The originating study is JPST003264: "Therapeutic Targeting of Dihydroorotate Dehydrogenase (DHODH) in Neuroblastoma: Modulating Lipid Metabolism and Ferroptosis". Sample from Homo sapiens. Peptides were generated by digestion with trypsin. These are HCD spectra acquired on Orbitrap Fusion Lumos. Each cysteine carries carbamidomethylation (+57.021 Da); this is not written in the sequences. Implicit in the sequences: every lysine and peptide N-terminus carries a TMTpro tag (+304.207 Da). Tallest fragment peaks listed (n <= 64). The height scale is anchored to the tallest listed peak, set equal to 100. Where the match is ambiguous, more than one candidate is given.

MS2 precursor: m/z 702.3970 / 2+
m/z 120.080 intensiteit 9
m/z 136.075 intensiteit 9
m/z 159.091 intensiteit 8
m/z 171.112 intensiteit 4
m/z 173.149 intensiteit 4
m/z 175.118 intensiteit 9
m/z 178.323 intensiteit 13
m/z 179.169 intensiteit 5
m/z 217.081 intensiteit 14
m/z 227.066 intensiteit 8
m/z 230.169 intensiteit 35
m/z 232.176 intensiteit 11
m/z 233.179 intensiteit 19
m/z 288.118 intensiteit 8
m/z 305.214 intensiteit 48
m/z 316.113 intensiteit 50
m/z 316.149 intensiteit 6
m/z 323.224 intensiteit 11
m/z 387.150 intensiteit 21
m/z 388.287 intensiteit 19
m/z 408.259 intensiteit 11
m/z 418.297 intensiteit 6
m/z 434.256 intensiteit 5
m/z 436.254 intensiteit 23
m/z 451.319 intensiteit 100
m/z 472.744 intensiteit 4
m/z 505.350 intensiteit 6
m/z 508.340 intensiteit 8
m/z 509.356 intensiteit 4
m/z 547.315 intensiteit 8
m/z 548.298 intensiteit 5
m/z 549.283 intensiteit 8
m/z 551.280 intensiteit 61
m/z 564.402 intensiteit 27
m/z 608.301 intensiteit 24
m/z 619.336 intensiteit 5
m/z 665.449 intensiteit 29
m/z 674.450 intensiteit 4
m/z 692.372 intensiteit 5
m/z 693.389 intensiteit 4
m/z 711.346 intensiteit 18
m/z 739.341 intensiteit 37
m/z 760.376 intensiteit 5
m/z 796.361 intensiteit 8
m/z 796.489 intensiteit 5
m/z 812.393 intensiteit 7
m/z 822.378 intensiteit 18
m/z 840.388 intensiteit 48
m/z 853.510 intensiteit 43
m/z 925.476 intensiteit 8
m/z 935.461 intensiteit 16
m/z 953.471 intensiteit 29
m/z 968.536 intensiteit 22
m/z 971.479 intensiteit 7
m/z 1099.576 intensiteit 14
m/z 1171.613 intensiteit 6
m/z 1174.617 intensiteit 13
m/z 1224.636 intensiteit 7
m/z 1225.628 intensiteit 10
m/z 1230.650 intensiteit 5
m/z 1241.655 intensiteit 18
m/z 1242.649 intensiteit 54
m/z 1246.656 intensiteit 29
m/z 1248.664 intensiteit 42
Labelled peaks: 451.319 (y1); 564.402 (y2); 665.449 (y3); 796.489 (y4); 853.510 (y5); 968.536 (y6); 436.254 (b1); 551.280 (b2); 608.301 (b3); 739.341 (b4); 840.388 (b5); 953.471 (b6); 822.378 (b5-H2O); 935.461 (b6-H2O); 408.259 (a1); 711.346 (a4); 812.393 (a5); 925.476 (a6); 693.389 (prec-H2O++); 305.214 (tag ion)
Peptide call: MDGMTIK [0.99]
Mods: only the fixed ones
Molecular formula: C48[13C]14H108N10[15N]4O17S2
Theoretical neutral mass: 1402.7809 Da
Bonds covered: 6 of 6
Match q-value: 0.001
From protein: Spliceosome associated factor 3, U4/U6 recycling protein (SART3, Q15020)
Location: 861-867
Organism: Homo sapiens